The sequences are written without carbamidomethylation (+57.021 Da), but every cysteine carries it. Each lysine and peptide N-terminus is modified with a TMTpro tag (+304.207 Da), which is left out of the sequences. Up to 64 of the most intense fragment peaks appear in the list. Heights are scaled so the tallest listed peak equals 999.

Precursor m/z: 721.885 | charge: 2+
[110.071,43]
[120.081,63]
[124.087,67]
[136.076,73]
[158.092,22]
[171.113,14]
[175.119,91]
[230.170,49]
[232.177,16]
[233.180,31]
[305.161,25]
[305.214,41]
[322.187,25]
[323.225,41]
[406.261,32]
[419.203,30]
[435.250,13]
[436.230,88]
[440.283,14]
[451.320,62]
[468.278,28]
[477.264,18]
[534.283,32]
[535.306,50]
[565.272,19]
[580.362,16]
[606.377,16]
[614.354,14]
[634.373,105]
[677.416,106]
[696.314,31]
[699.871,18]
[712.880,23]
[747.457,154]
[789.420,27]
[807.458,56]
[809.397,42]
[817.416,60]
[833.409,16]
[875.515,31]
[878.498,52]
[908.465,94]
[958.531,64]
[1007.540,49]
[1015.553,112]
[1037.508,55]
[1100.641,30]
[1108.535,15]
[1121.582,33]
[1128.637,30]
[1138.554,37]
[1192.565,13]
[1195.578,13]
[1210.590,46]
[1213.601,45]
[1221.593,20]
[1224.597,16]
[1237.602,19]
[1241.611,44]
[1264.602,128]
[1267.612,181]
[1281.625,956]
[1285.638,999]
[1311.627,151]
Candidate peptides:
* TEVLMENFR, probability 99%
PTMs: only the fixed ones
Theoretical neutral mass: 1441.7560 Da
Share of listed intensity explained: 23%
Peak labels: 120.081 (immonium F), 158.092 (y1-NH3), 175.119 (y1), 305.161 (y2-NH3), 305.214 (tag ion), 322.187 (y2), 406.261 (b1), 419.203 (y3-NH3), 436.230 (y3), 535.306 (b2), 565.272 (y4), 606.377 (a3), 634.373 (b3), 696.314 (y5), 712.880 (prec-H2O^2), 747.457 (b4), 809.397 (y6), 878.498 (b5), 908.465 (y7), 1007.540 (b6), 1037.508 (y8), 1121.582 (b7)

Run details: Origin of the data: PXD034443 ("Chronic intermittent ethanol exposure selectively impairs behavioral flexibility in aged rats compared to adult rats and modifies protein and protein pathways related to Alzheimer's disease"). Biological source: Rattus norvegicus. Recorded for this sample: material: hippocampus; time: aged (70 weeks old at start); tmt mix: ethanol gavage and water gavage rats; fraction: 1. The protein sample was treated with trypsin for digestion. Analysis was carried out on Q Exactive HF.